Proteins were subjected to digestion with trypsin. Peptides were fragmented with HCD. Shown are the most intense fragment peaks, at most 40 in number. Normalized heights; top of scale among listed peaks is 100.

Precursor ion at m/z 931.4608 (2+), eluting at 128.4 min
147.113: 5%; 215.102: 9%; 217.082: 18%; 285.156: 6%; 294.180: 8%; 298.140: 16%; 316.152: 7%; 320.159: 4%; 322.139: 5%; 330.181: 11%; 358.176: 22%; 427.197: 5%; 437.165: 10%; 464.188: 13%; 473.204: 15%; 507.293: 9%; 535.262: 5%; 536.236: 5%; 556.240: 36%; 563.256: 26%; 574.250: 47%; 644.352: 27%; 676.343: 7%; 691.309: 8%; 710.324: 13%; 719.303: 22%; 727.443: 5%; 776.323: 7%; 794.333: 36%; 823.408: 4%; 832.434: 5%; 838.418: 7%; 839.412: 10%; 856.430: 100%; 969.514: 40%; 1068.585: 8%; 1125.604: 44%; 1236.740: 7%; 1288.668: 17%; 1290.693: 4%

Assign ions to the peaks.
y1 = 147.11, y2 = 294.18, y4 = 507.29, y5 = 644.35, y7 = 856.43, y8 = 969.51, y9 = 1068.59, y10 = 1125.60, y11 = 1288.67, b3 = 358.18, b4 = 473.20, b5 = 574.25, b7 = 794.33, y7-H2O = 838.42, b5-H2O = 556.24, b6-H2O = 719.30, b7-H2O = 776.32, a3 = 330.18, internal VD = 215.10, internal DT = 217.08, internal VDT-H2O = 298.14, internal VDT = 316.15, internal YGV = 320.16, internal TYG = 322.14, internal DTYG = 437.17, internal PDHN = 464.19, internal PDHNV = 563.26, internal PDHNVF = 710.32

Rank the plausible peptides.
(-17.03)-QFVDTYGVIPDHNVFK, 99%

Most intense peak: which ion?
Identity of m/z 856.430: y7 - the last 7 residues (PDHNVFK), charge 1+.

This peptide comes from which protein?
Outer membrane protein beta-barrel domain-containing protein (Bd1475, Q6MMZ4, Bdellovibrio bacteriovorus), residues 116 to 131.